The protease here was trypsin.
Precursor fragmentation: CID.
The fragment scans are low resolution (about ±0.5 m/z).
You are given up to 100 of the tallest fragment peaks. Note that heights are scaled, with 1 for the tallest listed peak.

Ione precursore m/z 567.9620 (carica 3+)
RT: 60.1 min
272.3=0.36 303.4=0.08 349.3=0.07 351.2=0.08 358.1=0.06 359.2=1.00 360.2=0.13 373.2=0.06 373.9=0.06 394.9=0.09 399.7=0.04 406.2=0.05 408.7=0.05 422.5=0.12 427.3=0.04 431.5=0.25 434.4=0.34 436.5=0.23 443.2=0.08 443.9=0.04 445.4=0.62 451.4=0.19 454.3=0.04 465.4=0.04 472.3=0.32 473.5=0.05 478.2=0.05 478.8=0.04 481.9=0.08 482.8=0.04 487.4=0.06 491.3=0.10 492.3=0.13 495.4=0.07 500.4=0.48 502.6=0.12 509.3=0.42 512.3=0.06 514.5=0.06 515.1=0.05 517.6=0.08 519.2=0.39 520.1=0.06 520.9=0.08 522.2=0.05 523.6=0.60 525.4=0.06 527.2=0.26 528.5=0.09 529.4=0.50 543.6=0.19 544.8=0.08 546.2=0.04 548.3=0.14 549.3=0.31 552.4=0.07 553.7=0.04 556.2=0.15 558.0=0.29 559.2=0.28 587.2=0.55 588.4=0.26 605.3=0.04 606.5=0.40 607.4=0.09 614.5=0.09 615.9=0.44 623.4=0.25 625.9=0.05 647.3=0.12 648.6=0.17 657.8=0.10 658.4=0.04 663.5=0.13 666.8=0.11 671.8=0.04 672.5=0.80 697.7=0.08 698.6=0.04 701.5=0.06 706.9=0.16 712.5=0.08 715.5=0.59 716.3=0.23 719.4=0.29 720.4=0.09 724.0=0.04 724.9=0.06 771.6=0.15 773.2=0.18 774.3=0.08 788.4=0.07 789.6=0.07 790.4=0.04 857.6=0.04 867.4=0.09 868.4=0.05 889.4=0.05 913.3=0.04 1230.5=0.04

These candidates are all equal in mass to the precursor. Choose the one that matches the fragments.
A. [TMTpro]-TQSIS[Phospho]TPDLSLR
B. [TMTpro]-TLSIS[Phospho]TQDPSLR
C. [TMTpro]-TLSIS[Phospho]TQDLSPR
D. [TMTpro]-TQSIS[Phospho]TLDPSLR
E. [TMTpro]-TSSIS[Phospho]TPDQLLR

The answer is C. Per candidate, the matched b and y ions number 3 for A, 12 for B, 14 for C, 6 for D and 4 for E.

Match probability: 0.95
Peak labels:
272.3  y2
359.2  y3
472.3  y4
587.2  y5
715.5  y6
408.7  y7++
492.3  y8++
406.2  b1
519.2  b2
606.5  b3
719.4  b4
1230.5  b8
615.9  b8++
672.5  b9++
454.3  y4-H2O
443.2  y8-H3PO4++
543.6  y10-H3PO4++
701.5  b4-H2O
445.4  b6-H3PO4++
509.3  b7-H3PO4++
623.4  b9-H3PO4++
663.5  b9-H2O++
666.8  b10-H3PO4++
706.9  b10-H2O++
491.3  a2
360.2  y3 iso1
473.5  y4 iso1
520.1  b2 iso1
607.4  b3 iso1
720.4  b4 iso1